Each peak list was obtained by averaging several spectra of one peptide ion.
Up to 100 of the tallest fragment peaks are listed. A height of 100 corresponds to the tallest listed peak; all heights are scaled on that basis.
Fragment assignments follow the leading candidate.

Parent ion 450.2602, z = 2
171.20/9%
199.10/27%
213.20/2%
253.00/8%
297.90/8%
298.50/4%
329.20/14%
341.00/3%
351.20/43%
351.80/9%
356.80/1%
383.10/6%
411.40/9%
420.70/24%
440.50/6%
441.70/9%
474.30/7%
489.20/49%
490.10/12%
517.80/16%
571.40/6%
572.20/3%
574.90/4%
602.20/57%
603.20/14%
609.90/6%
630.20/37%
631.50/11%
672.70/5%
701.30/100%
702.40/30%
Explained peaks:
- y3 +PGR, 329.20
- y4 +C[+57.0215], 489.20
- y5 +I, 602.20
- y6 +V, 701.30
- y6++, 351.20
- b2 +VV, 199.10
- b4 +VI, 411.40
- b5 +C[+57.0215], 571.40
- a2, 171.20
- y4 13C, 490.10
- y5 13C, 603.20
- y6 13C, 702.40
Match: VVVIC[+57.0215]PGR (high, 99%)
Elemental formula: C39H70N12O10S
Theoretical neutral mass: 898.5059 Da
Cleavages seen: 4 of 7
From protein: Lysophospholipase L2 (pldB, P07000)
Protein positions: 56-63
Species: Escherichia coli

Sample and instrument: Sample species: Escherichia coli. Fragmentation method: CID. Fragment masses are of low resolution, good to about 0.5 m/z.